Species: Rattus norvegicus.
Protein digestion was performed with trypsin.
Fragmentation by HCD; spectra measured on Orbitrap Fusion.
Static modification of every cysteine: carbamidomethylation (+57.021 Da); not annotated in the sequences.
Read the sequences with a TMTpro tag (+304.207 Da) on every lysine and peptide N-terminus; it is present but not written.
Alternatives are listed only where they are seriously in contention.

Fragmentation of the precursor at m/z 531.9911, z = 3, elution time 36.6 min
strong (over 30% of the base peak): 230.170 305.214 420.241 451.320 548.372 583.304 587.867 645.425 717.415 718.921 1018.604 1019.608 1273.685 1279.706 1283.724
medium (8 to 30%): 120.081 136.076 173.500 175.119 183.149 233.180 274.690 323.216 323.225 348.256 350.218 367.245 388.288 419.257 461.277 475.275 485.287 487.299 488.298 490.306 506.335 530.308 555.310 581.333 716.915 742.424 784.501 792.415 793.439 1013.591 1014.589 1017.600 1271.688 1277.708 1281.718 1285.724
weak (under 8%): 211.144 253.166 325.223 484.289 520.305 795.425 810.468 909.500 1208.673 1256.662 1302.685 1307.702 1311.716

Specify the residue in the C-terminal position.
Lysine, i.e. K.

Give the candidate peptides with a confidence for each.
DYPLRPPK [99%]

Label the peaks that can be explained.
136.076: Imm-Y; 274.690: y2++; 305.214: tag ion; 323.216: y3++; 367.245: internal PLR; 420.241: b1; 451.320: y1; 475.275: b5++; 506.335: y6++; 530.308: internal YPLR; 548.372: y2; 555.310: a2; 583.304: b2; 587.867: y7++; 645.425: y3; 784.501: y4-NH3; 793.439: b4

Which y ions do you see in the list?
y1, y2, y3, y6 and y7.

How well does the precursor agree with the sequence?
From the calculated m/z, 531.9918, an error of -1.3 ppm follows.